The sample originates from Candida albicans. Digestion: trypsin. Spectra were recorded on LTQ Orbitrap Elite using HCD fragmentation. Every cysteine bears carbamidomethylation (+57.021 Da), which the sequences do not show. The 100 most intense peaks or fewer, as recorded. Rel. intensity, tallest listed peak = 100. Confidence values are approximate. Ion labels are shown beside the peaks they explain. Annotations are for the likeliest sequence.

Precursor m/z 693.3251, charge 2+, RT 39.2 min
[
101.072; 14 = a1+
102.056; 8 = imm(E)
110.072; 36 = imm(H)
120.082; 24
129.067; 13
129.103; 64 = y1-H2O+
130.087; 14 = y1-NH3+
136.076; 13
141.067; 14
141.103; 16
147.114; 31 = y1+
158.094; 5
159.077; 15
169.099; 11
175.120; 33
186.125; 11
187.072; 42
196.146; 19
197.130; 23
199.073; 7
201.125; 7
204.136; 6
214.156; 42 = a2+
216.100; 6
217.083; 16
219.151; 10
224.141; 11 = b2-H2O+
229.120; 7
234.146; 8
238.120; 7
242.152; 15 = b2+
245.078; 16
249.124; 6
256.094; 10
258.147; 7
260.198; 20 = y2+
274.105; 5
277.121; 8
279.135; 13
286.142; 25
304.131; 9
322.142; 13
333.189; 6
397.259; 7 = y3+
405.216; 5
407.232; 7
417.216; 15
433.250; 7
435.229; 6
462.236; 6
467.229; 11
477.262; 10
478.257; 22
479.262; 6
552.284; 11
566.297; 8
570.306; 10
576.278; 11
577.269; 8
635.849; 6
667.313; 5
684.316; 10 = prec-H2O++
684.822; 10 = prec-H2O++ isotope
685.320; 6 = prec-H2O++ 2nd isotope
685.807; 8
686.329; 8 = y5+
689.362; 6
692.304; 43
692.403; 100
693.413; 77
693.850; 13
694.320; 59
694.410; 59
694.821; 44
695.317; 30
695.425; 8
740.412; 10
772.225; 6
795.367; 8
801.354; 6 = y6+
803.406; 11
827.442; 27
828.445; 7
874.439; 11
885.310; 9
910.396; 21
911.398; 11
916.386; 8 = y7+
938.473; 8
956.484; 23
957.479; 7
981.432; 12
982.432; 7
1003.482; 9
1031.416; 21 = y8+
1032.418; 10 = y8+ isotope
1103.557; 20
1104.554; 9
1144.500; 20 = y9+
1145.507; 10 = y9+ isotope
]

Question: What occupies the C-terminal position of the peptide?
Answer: Residue: lysine (K).

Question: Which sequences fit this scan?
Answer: QIIDDDECHIK, probability 99%